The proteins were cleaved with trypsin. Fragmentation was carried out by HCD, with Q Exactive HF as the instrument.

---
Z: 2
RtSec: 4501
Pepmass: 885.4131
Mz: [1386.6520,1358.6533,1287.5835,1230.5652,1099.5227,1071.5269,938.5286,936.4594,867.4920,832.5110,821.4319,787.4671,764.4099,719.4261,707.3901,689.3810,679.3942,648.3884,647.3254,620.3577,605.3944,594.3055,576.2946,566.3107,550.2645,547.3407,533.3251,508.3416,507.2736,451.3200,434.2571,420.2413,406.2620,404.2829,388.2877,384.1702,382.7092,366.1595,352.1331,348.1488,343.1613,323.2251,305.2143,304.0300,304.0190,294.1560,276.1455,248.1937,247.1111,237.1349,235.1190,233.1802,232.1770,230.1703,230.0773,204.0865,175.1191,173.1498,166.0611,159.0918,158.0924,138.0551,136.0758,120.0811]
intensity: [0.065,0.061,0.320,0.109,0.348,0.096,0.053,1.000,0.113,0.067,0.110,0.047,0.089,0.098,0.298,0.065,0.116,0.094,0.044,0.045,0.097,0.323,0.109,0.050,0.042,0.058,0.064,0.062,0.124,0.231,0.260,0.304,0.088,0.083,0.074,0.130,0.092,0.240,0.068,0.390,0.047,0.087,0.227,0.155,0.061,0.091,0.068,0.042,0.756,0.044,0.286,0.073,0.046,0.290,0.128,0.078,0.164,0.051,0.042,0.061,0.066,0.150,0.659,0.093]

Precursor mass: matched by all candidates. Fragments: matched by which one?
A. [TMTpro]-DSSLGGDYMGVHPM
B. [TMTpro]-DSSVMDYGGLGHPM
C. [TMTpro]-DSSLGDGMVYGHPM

Answer: A

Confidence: 0.99
What each peak is:
247.1111 → y2+ +PM
384.1702 → y3+ +H
420.2413 → b1+ +[TMTpro]-D
507.2736 → b2+ +S
594.3055 → b3+ +S
707.3901 → b4+ +L
764.4099 → b5+ +G
821.4319 → b6+ +G
936.4594 → b7+ +D
1099.5227 → b8+ +Y
1230.5652 → b9+ +M
1287.5835 → b10+ +G
1386.6520 → b11+ +V
366.1595 → y3-H2O+
576.2946 → b3-H2O+
689.3810 → b4-H2O+
566.3107 → a3+
679.3942 → a4+
1071.5269 → a8+
1358.6533 → a11+
230.0773 → int. GGD
235.1190 → int. HP
237.1349 → int. VH
294.1560 → int. GVH
343.1613 → int. LGGD
352.1331 → int. YMG
136.0758 → imm. Y
305.2143 → whole tag